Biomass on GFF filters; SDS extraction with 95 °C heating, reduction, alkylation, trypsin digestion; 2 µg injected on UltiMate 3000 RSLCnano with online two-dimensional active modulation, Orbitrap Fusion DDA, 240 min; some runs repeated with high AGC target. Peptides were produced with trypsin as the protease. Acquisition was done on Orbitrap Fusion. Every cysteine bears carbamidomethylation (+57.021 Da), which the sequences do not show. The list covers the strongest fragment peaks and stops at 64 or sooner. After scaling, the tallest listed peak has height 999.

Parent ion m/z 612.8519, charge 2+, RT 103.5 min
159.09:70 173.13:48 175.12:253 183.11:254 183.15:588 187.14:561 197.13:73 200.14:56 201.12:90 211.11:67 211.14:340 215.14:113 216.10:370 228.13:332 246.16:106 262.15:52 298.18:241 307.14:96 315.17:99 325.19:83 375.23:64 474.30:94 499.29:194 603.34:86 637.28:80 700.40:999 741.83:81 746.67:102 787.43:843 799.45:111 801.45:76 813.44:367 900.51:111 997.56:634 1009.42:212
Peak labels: 175.12 y1; 262.15 y2; 375.23 y3; 474.30 y4; 603.34 y5; 700.40 y6; 787.43 y7; 900.51 y8; 997.56 y9; 499.29 y9^2; 228.13 b2; 325.19 b3; 211.11 b2-NH3; 200.14 a2; 173.13 internal-LS-CO; 183.11 internal-LS-H2O; 183.15 internal-PL-CO; 201.12 internal-LS; 211.14 internal-PL; 298.18 internal-PLS
Best candidate: LNPLSPEVISR
Reliability: 99%
Elemental formula: C54H93N15O17 | Monoisotopic mass: 1223.6874 Da